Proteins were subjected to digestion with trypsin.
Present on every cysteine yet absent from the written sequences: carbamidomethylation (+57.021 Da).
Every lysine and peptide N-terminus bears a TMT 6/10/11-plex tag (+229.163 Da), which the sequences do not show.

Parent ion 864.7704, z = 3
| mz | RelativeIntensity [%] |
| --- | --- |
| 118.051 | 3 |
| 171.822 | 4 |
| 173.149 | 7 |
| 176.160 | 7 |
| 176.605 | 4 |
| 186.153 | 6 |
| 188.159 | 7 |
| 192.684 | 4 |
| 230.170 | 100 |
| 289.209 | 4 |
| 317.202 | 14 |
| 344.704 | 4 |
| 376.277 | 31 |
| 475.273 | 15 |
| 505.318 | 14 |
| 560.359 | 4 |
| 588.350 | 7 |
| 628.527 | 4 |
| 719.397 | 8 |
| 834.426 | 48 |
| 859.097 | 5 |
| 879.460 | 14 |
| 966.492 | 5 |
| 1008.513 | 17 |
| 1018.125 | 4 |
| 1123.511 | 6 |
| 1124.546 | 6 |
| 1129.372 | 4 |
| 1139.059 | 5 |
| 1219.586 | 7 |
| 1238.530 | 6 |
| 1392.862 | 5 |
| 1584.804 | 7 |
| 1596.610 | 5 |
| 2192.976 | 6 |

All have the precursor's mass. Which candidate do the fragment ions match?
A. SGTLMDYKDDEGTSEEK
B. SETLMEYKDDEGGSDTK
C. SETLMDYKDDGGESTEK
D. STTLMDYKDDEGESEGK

A
The matched b and y ions number 10 for A, 2 for B, 4 for C and 2 for D.

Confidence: high
What each peak is:
230.170  intact tag
834.426  b6
376.277  y1
1008.513  y7
475.273  b3
505.318  y2
317.202  b1
879.460  y6
719.397  b5
588.350  b4
1584.804  b10
859.097  precursor-NH3³⁺
560.359  a4
289.209  a1